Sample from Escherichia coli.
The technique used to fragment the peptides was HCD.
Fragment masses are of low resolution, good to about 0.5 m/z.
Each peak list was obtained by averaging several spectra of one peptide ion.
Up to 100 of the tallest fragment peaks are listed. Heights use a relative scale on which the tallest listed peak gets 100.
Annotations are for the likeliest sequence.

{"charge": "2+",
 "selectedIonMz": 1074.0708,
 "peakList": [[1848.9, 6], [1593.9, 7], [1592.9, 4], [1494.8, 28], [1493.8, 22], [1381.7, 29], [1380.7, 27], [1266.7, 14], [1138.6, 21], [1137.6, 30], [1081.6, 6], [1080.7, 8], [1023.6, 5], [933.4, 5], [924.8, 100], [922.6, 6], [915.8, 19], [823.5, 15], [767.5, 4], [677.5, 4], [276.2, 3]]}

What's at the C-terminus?
Arginine (R)

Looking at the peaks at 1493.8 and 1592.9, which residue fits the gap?
The spacing of 99.1 matches valine (V), whose residue mass is 99.1.

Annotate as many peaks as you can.
924.8  y18^2
1137.6  y11
1381.7  y13 isotope
1380.7  y13
1493.8  y14
1138.6  y11 isotope
915.8  y18-H2O^2
823.5  y7
1266.7  y12
1080.7  y10
1081.6  y10 isotope
922.6  y8
1023.6  y9
1592.9  y15
767.5  b8
276.2  y2

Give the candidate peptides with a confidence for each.
AVEPGTVLNEGGTVFTVSLTR (0.99)

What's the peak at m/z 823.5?
m/z 823.5 is y7: the last 7 residues (FTVSLTR), charge 1+.

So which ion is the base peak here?
m/z 924.8 is due to y18^2, that is, the last 18 residues (PGTVLNEGGTVFTVSLTR), charge 2+.